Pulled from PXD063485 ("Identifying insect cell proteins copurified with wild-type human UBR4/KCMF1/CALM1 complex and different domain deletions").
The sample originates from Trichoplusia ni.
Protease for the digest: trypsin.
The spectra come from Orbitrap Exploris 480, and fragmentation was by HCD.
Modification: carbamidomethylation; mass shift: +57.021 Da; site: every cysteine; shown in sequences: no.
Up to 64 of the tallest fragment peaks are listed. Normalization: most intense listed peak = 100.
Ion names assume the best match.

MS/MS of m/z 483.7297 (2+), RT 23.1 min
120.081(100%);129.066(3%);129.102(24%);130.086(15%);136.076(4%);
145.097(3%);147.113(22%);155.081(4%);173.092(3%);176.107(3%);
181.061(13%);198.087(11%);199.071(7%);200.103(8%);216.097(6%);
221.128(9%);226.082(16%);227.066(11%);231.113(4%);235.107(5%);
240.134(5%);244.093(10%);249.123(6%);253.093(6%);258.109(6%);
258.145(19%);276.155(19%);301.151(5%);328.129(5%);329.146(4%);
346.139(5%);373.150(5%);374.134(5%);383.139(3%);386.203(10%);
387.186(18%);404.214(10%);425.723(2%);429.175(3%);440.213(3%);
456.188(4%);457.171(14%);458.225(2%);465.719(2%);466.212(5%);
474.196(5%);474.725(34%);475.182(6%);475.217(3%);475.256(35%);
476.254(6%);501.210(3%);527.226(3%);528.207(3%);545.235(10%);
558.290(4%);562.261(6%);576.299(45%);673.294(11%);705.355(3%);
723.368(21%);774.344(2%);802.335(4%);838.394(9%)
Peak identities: 120.081 (F immonium); 576.299 (y5); 475.256 (y4); 474.725 (prec-18(2+)); 129.102 (y1-18); 147.113 (y1); 723.368 (y6); 276.155 (y2); 258.145 (y2-18); 387.186 (y3-17); 226.082 (b2-18); 130.086 (y1-17); 673.294 (b6-18); 227.066 (b2-17); 404.214 (y3); 386.203 (y3-18); 244.093 (b2); 545.235 (b5-18); 838.394 (y7); 221.128 (internal FT-28); 200.103 (internal AQ); 216.097 (a2); 475.182 (b4-17); 258.109 (internal QE); 249.123 (internal FT); 374.134 (b3-17); 373.150 (b3-18); 301.151 (internal TAQ); 474.196 (b4-18); 329.146 (internal AQE); 155.081 (internal TA-18); 802.335 (b7-18); 558.290 (y5-18); 231.113 (internal FT-18); 475.217 (prec-17(2+)); 705.355 (y6-18); 173.092 (internal TA); 145.097 (internal TA-28); 458.225 (y4-17)
What it could be:
#1 QDFTAQEK: 99%
PTMs: none | Chemical formula: C41H63N11O16 | Calculated monoisotopic mass: 965.4454 Da | Bonds covered: 7 of 7 | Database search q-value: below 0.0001 | From protein: DnaJ homolog shv (LOC113493285, A0A7E5VFE9) | Residues: 327-334 | Residues the ladder does not order: none